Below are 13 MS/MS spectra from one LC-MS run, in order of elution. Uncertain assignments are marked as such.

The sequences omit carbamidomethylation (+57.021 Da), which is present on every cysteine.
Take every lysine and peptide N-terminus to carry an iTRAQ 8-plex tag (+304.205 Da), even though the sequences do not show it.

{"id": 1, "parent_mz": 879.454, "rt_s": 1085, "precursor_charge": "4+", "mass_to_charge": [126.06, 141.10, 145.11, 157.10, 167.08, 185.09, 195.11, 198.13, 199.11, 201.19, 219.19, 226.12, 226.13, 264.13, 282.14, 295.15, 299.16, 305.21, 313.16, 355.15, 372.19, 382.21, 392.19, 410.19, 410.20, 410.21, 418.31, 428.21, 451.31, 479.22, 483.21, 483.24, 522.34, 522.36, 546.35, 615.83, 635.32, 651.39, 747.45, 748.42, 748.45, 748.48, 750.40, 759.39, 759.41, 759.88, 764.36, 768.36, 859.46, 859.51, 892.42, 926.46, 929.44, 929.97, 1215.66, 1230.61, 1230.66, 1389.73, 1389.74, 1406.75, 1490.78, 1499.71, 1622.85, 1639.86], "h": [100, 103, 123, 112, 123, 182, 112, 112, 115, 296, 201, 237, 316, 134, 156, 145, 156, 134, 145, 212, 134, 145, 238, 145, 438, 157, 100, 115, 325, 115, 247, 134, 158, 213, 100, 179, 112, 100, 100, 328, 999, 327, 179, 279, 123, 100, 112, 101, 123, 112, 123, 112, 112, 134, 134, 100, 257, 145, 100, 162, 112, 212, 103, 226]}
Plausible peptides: {"IQRPEASESSQPSSSPPSQPQEQPEAK": 0.90}
Mods: only the fixed ones
Explained intensity: 40%
Precursor neutral mass: 3513.787 Da
Assignments:
264.13	int SPP-18
282.14	int SPP
305.21	cleaved tag
410.20	int PPSQ
451.31	y1
483.21	int QPQE
522.36	y2
546.35	b2
615.83	y8^2+
651.39	y3
748.45	y4
750.40	b11-18^2+
759.39	b11^2+
929.97	b15-17^2+
1215.66	b8
1230.66	y8
1389.73	b10
1622.85	y12-17
1639.86	y12

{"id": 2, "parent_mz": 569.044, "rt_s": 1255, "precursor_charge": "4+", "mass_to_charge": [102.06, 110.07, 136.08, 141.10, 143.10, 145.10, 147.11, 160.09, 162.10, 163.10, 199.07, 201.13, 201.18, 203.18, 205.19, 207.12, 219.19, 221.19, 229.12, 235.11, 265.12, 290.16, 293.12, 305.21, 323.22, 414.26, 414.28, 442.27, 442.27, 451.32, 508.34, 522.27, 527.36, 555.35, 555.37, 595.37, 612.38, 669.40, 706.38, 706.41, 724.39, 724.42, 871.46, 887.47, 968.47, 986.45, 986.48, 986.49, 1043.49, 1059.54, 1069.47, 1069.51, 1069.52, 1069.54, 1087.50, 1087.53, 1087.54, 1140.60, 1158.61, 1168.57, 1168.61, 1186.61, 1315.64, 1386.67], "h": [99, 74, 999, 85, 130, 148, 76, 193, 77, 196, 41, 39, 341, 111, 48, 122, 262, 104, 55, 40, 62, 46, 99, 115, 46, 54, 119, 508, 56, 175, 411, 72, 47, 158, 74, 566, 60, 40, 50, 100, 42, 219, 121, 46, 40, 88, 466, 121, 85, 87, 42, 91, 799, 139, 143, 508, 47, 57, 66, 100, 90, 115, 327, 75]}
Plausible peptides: {"HLGGSDDTVEAYESGK": 0.99}
Mods: only the fixed ones
Explained intensity: 68%
Precursor neutral mass: 2272.147 Da
Assignments:
102.06	imm(E)
110.07	imm(H)
136.08	imm(Y)
201.13	int TV
229.12	int VE
305.21	cleaved tag
414.28	a1
442.27	b1
451.32	y1
508.34	y2
527.36	a2
555.35	b2
595.37	y3
612.38	b3
669.40	b4
706.41	y4-18
724.42	y4
871.46	b6
887.47	y5
968.47	b7-18
986.48	b7
1059.54	a8
1069.52	b8-18
1069.54	y7-18
1087.53	b8
1087.54	y7
1158.61	a9
1168.57	b9-18
1168.61	y8-18
1186.61	b9
1315.64	b10
1386.67	b11

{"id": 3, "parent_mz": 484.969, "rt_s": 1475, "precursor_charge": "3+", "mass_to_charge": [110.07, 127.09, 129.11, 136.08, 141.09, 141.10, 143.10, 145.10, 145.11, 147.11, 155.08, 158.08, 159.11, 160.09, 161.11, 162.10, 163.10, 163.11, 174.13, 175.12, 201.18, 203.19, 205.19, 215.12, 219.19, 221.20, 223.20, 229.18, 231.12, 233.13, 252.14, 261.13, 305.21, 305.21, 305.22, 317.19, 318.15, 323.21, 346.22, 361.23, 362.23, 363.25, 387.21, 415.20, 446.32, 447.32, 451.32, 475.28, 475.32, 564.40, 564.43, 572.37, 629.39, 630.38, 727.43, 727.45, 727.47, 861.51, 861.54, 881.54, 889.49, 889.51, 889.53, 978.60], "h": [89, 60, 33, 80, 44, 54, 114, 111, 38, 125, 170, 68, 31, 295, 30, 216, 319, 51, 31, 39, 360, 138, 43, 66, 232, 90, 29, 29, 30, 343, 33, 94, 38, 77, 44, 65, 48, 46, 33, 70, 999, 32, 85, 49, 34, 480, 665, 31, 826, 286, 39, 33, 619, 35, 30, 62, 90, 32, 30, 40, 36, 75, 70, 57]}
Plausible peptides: {"GLPGPYIK": 0.90}
Mods: only the fixed ones
Explained intensity: 52%
Precursor neutral mass: 1451.885 Da
Assignments:
127.09	int PG-28
136.08	imm(Y)
155.08	int PG
362.23	b1
415.20	int PGPY
447.32	a2
451.32	y1
475.32	b2
564.40	y2
572.37	b3
629.39	b4
861.51	a6
881.54	y5
889.51	b6
978.60	y6

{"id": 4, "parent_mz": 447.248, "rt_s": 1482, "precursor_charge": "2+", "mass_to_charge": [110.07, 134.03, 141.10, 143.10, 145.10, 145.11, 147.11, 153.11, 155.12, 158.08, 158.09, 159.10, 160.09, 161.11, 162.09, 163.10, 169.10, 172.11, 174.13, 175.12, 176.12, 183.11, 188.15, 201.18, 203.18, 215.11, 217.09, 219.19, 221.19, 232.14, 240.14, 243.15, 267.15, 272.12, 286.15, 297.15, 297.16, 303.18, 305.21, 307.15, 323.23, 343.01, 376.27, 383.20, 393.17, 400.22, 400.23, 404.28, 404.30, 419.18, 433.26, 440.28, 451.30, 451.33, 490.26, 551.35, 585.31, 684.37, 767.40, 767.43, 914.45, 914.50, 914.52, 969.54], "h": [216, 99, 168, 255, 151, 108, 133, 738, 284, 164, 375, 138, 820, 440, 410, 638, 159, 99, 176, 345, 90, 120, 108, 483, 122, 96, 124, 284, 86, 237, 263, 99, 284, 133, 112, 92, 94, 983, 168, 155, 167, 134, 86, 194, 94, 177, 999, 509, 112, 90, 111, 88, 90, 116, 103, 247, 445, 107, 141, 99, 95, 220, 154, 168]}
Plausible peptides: unknown
Precursor neutral mass: 892.481 Da

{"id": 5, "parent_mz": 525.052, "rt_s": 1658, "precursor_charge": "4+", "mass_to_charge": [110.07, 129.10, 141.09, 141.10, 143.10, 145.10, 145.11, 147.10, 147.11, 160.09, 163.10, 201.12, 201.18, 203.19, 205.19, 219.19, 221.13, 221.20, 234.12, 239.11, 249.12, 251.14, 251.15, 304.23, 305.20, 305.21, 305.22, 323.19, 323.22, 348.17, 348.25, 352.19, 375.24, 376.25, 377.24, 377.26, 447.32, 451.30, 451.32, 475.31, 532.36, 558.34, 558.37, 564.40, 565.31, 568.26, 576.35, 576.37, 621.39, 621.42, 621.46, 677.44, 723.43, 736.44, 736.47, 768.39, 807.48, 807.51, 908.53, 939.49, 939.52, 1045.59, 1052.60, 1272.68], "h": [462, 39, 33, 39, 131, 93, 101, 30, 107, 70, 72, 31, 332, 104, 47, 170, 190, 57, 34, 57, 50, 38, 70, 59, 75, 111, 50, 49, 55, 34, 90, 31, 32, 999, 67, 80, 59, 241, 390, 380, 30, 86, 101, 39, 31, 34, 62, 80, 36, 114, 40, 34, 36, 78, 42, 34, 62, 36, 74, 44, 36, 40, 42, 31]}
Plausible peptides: {"AVTFTDLHTADGLK": 0.99}
Mods: only the fixed ones
Explained intensity: 54%
Precursor neutral mass: 2096.179 Da
Assignments:
110.07	imm(H)
201.12	int VT
221.13	int TF-28
239.11	int HT
249.12	int TF
305.21	cleaved tag
348.25	a1
376.25	b1
447.32	a2
451.32	y1
475.31	b2
564.40	y2
576.37	b3
621.42	y3
723.43	b4
736.44	y4
807.48	y5
908.53	y6
939.52	b6
1045.59	y7
1052.60	b7
1272.68	b9-18

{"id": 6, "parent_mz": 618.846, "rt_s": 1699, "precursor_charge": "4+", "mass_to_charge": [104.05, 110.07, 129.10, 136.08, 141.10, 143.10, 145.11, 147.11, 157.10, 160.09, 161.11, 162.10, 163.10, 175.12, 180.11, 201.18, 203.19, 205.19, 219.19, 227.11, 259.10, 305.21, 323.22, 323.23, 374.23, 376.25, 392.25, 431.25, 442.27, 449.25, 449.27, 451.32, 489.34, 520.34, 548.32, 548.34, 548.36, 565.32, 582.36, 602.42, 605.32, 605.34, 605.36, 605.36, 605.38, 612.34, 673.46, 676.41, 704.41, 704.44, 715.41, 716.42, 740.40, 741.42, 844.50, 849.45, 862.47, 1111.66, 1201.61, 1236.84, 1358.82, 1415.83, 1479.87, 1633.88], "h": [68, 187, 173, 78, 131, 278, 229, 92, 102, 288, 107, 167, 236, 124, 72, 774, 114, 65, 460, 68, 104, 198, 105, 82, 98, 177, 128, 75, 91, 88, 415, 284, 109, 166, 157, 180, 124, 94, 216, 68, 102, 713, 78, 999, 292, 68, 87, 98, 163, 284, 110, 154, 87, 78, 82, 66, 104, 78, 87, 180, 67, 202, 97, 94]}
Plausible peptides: {"SGVGVASMGVM[Oxidation]RPELVMK": 0.45, "SGVGVASM[Oxidation]GVMRPELVMK": 0.40}
Precursor neutral mass: 2471.355 Da
Assignments, taking the likeliest candidate:
104.05	imm(M)
392.25	b1
431.25	b2-18
449.27	b2
451.32	y1
520.34	a3
548.34	b3
582.36	y2
605.36	b4
704.44	b5
844.50	b7-18
849.45	y12^2+
1358.82	y9-64
1415.83	y10-64

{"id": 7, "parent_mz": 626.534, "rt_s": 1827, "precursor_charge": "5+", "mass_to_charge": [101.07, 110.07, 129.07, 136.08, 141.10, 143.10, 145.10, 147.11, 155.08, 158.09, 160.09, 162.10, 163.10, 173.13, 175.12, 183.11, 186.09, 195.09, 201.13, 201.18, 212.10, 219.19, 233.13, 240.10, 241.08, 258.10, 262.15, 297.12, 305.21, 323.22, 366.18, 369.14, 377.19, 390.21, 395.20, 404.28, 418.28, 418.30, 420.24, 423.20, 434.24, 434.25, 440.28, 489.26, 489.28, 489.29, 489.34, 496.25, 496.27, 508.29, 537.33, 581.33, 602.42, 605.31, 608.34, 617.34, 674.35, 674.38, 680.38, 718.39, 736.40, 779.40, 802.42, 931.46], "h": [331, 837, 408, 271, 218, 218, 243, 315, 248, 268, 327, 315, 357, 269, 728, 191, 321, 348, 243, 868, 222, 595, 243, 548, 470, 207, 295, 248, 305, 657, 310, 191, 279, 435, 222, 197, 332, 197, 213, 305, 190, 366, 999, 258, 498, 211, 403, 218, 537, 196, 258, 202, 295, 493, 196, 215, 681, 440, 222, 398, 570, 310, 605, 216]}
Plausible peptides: {"VEHGLSLLQPYASLQEQEQGQVQSR": 0.90}
Mods: only the fixed ones
Explained intensity: 24%
Precursor neutral mass: 3127.634 Da
Assignments:
101.07	imm(Q)
110.07	imm(H)
136.08	imm(Y)
158.09	y1-17
175.12	y1
262.15	y2
390.21	y3
404.28	b1
489.28	y4
617.34	y5
674.35	y6
802.42	y7
931.46	y8

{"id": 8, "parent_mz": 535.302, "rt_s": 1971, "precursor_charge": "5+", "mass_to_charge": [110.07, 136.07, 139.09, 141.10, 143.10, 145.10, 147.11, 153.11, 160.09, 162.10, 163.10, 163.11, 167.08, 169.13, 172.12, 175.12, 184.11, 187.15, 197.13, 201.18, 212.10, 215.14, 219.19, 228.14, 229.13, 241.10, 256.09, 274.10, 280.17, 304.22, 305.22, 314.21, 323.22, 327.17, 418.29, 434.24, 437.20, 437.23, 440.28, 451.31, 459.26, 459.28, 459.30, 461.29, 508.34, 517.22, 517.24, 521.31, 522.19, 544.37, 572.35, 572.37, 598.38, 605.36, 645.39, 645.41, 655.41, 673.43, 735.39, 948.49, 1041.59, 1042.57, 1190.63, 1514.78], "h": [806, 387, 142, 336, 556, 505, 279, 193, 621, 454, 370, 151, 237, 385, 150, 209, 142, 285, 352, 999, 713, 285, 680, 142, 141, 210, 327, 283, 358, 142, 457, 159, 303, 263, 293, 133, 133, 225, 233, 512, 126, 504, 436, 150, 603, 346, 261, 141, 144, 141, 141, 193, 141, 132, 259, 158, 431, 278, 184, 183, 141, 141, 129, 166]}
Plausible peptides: {"PGLTIGDTVPNLELDSTHGK": 0.90}
Mods: only the fixed ones
Explained intensity: 25%
Precursor neutral mass: 2671.474 Da
Assignments:
110.07	imm(H)
274.10	int GDT
451.31	y1
459.28	b2
508.34	y2
544.37	a3
572.37	b3
645.39	y3
645.41	a4
655.41	b4-18
673.43	b4
948.49	y6
1041.59	b8-18
1190.63	y8
1514.78	y11

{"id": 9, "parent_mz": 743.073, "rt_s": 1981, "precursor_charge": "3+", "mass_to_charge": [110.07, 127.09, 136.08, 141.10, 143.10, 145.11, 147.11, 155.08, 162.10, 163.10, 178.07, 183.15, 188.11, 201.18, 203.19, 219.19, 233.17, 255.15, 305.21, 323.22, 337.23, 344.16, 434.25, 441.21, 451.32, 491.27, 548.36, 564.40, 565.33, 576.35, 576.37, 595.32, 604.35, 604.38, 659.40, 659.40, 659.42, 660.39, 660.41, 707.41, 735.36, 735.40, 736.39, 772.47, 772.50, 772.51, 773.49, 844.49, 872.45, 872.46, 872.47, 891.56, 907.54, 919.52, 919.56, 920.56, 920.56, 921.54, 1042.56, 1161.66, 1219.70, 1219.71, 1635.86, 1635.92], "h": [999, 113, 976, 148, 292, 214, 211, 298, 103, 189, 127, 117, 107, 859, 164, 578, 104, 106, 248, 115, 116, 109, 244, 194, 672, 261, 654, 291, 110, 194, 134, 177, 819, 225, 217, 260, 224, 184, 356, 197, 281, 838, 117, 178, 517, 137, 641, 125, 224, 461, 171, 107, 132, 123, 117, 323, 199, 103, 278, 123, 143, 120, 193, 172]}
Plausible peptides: {"EGLMHIGFITM[Oxidation]EPK": 0.99}
Mods: oxidation on M11
Explained intensity: 36%
Precursor neutral mass: 2226.197 Da
Assignments:
110.07	imm(H)
305.21	cleaved tag
434.25	b1
451.32	y1
491.27	b2
548.36	y2
576.37	a3
595.32	b8^2+
604.35	b3
659.40	y3-18
660.39	y3-17
735.40	b4
872.46	b5
1042.56	b7

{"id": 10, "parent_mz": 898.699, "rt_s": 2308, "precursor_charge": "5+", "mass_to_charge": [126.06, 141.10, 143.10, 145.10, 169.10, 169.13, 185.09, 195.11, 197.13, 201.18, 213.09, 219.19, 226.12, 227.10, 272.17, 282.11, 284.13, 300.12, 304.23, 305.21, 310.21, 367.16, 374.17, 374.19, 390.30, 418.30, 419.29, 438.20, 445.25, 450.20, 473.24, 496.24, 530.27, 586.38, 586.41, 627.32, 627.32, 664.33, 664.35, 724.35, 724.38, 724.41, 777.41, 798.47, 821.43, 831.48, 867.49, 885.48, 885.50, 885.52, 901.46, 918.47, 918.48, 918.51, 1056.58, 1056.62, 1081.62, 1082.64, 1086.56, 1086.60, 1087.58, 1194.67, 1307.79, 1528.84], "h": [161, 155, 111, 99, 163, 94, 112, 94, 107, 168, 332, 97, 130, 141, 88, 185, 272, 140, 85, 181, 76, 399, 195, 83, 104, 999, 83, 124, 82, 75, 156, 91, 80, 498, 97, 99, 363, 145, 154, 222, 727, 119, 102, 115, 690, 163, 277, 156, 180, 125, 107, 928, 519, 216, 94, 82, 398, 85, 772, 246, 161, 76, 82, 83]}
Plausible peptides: {"LPAPDSPVILPSVDKPQPEFVIPDATAPAPPPPGSNPR": 0.90}
Mods: only the fixed ones
Explained intensity: 61%
Precursor neutral mass: 4488.459 Da
Assignments:
141.10	int PA-28
169.10	int PA
169.13	int PV-28
185.09	int SP
195.11	int PP
197.13	int PV
213.09	int PD
226.12	int PQ
227.10	int PE
272.17	y2
284.13	int APD
305.21	cleaved tag
310.21	int PVI
374.17	int PEF
390.30	a1
418.30	b1
473.24	y4
496.24	int PDSPV
530.27	y5
586.38	b3
627.32	y6
724.38	y7
798.47	b5
821.43	y8
831.48	int PSVDK
867.49	b6-18
885.50	b6
901.46	y9-17
918.48	y9
1081.62	b8
1086.56	y11
1307.79	b10

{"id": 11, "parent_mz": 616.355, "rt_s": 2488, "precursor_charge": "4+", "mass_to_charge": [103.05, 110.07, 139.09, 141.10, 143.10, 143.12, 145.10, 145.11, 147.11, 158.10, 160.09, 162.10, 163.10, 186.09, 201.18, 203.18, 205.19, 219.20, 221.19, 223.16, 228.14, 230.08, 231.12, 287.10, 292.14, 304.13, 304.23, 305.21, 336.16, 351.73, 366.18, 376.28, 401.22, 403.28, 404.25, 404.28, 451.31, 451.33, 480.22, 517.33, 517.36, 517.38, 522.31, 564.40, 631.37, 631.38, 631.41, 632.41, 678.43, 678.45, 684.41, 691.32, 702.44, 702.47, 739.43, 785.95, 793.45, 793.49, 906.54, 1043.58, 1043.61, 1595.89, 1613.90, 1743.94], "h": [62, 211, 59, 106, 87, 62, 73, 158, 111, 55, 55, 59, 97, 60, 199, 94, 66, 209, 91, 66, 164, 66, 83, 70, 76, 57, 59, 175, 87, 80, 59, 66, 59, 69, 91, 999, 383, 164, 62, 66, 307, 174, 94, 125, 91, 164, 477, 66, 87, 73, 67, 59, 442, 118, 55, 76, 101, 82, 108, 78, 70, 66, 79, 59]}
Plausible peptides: no reliable match
Precursor neutral mass: 2461.391 Da

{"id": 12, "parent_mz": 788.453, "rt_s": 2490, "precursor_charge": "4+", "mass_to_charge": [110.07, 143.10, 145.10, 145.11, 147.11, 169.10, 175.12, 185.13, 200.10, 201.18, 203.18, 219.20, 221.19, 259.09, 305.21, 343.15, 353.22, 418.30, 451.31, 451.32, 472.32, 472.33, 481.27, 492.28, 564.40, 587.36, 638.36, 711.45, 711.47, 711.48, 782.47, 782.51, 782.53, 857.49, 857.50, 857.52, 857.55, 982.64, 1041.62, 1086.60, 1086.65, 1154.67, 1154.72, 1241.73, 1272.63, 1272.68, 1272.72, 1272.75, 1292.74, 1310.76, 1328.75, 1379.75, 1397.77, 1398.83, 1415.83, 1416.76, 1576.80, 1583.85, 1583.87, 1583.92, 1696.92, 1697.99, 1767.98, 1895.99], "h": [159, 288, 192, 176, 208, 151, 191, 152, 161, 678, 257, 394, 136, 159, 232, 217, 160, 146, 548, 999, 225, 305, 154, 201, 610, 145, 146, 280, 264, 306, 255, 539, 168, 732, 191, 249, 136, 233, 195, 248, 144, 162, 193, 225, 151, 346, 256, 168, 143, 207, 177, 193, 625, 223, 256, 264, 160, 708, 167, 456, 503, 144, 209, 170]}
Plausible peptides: {"IRPADPSISSSPALAQLCSLAFIK": 0.99}
Mods: only the fixed ones
Explained intensity: 33%
Precursor neutral mass: 3149.783 Da
Assignments:
305.21	cleaved tag
418.30	b1
451.32	y1
564.40	y2
711.47	y3
782.51	y4
857.52	b5
982.64	y6
1041.62	b7
1154.67	b8
1241.73	b9
1310.76	b10-18
1328.75	b10
1397.77	b11-18
1583.87	b13
1696.92	b14
1767.98	b15

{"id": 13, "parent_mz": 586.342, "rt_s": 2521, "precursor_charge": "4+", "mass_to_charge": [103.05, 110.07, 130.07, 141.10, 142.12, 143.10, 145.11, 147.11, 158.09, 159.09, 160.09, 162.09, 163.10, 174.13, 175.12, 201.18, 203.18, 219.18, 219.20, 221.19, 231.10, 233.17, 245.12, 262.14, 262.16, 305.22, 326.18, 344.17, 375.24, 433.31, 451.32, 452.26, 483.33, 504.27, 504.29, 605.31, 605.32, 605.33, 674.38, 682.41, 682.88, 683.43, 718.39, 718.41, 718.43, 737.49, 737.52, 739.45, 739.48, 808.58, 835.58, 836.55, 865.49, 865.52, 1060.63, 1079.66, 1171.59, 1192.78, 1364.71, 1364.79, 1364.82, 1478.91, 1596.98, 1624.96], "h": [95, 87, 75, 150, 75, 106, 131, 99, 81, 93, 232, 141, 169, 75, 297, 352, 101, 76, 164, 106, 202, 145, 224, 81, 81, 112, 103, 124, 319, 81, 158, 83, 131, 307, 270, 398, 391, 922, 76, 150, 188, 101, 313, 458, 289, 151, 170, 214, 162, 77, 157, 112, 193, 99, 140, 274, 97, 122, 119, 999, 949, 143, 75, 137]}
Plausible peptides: {"KVENLGDLFITEISR": 0.99}
Mods: only the fixed ones
Explained intensity: 38%
Precursor neutral mass: 2341.339 Da
Assignments:
158.09	y1-17
175.12	y1
245.12	y2-17
262.16	y2
305.22	cleaved tag
375.24	y3
504.29	y4
605.33	y5
674.38	b7-17^2+
718.41	y6
737.52	b1
739.45	b8^2+
808.58	a2
865.49	y7
1079.66	b4
1364.79	b7
1624.96	b9

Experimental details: Sampled organism(s): Oryza sativa. For digestion, trypsin was used.